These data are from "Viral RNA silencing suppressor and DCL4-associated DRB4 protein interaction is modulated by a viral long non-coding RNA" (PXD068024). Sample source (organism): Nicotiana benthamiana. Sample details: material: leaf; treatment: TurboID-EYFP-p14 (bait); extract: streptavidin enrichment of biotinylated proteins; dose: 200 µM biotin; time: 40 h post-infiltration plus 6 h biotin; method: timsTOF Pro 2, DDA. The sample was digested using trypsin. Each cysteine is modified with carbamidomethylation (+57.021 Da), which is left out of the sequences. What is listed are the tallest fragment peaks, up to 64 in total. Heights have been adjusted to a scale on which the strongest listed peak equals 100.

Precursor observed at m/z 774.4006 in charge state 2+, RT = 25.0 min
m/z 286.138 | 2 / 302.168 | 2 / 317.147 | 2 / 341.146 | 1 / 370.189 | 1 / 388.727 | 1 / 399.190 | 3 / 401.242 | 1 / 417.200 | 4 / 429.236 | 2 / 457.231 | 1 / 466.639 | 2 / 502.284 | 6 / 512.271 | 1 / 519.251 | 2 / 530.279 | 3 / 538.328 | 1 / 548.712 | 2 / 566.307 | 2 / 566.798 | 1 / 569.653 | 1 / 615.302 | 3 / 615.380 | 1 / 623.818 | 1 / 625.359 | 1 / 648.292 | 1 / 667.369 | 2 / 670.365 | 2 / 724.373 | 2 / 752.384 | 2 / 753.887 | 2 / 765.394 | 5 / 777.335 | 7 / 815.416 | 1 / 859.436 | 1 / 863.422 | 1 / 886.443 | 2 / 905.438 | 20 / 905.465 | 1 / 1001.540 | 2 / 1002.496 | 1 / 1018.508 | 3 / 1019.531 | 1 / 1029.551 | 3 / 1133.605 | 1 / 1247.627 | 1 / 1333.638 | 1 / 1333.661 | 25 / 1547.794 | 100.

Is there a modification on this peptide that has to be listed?
No, nothing to report.

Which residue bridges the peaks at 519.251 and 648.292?
Observed 129.041, residue mass 129.043, matched to glutamate (E).

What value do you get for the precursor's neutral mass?
Result 1546.787 Da; calc: (m/z − 1.00728) × 2.

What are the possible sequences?
TISDLIKEETQDR
ID confidence: 0.99

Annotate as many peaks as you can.
prec	1547.794
y11	1333.661
y7	905.438
y6	777.335
a5	502.284
prec-H2O++	765.394
b4	417.200
b5	530.279
y8	1018.508
b4-H2O	399.190
b9	1029.551
y10-NH3++	615.302
b3	302.168
y9++	566.307
y4	519.251
int(ISDL)	429.236
y10++	623.818
y5	648.292
b6-H2O	625.359
b5-H2O	512.271

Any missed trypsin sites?
1 in total, after K7.